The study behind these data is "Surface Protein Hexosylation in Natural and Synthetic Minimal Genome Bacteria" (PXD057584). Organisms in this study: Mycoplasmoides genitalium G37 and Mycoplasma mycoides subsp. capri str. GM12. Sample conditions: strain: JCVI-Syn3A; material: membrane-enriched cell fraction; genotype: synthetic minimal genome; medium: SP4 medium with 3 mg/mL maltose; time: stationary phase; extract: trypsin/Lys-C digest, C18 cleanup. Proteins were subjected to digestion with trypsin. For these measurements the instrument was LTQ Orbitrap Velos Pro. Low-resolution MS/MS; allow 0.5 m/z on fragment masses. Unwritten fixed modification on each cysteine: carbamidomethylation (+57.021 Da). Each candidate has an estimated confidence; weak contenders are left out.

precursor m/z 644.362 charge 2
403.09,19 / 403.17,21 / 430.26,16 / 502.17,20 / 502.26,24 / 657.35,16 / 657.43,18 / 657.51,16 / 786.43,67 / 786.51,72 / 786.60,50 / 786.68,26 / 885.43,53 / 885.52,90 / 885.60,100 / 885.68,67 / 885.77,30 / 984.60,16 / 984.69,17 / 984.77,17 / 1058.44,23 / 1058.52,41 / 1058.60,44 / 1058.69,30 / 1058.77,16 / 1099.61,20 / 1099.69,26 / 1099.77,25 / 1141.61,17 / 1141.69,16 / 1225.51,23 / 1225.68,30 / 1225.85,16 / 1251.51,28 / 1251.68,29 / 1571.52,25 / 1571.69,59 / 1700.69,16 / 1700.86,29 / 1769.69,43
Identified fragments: {"403.17": "b4", "430.26": "y4", "502.26": "b5", "657.43": "y6", "786.51": "y7", "885.60": "y8", "984.77": "y9", "1099.69": "y10", "1141.61": "b11"}
Match: TSDVVENLGILK
How sure: secure
Monoisotopic mass: 1286.7082 Da
Intensity explained: 24%
Cleavages seen: 7 of 11
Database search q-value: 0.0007
From protein: tRNA modification GTPase MnmE (mnmE, Q6MUE7)
Protein positions: 278-289
Precursor neutral mass: 1286.709 Da
Residues the ladder does not order: T1-S2, N7-L8, G9-L11